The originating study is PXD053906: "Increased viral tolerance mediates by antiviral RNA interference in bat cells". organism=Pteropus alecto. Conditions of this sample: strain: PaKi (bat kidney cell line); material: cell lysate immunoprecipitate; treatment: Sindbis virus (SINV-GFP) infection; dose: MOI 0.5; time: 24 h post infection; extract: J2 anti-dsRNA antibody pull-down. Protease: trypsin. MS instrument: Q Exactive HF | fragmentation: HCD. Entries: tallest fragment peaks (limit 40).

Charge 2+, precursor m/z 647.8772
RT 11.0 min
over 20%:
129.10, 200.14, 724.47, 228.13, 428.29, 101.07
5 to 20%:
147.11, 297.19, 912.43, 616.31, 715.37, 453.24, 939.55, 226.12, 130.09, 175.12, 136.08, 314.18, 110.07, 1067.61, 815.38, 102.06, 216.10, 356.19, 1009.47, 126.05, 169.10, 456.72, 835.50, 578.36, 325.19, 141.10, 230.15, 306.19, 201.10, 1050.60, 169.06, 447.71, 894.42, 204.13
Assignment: [Carbamidomethyl]-VAQSQPAKPALK 35%
Precursor neutral mass: 1293.740 Da
Identified fragments:
- 147.11: y1
- 428.29: y4
- 724.47: y7
- 939.55: y9
- 1067.61: y10
- 228.13: b2
- 356.19: b3
- 130.09: y1-NH3
- 835.50: y8-NH3
- 1050.60: y10-NH3
- 129.10: a1
- 200.14: a2
- 141.10: internal PA-CO
- 169.10: internal PA
- 216.10: internal QS
- 226.12: internal QP
- 297.19: internal PAK
- 578.36: internal PAKPAL
- 101.07: Q immonium